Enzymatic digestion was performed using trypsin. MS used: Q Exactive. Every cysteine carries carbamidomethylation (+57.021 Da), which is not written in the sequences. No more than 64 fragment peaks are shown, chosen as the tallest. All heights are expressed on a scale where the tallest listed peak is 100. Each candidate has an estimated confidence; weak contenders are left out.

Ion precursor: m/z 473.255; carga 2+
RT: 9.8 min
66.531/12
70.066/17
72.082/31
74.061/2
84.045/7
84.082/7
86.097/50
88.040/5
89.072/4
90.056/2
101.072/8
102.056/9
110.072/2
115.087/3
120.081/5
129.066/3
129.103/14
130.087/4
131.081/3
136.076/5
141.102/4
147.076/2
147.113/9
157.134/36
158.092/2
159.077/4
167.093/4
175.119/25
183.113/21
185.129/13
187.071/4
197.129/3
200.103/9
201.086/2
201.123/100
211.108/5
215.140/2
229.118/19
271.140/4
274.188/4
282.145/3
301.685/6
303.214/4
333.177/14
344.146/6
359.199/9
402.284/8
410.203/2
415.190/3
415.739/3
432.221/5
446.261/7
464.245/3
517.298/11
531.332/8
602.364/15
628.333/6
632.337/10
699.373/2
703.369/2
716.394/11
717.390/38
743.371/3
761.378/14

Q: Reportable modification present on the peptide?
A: The answer is no.

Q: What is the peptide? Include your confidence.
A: DLDAEVKR (prob. 0.99)

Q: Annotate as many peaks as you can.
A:
| m/z | ion |
|---|---|
| 175.119 | y1 |
| 303.214 | y2 |
| 402.284 | y3 |
| 602.364 | y5 |
| 301.685 | y5^2 |
| 717.390 | y6 |
| 359.199 | y6^2 |
| 415.739 | y7^2 |
| 229.118 | b2 |
| 344.146 | b3 |
| 158.092 | y1-17 |
| 699.373 | y6-18 |
| 211.108 | b2-18 |
| 88.040 | a1 |
| 201.123 | a2 |
| 464.245 | precursor-18^2 |
| 159.077 | internal DA-28 |
| 187.071 | internal DA |
| 201.086 | internal AE |
| 72.082 | imm. V |
| 84.045 | imm. E-18 |
| 84.082 | imm. K-17 |
| 86.097 | imm. L/I |
| 102.056 | imm. E |

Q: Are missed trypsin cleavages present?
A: The count is 1, after K7.

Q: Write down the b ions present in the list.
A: b2 and b3.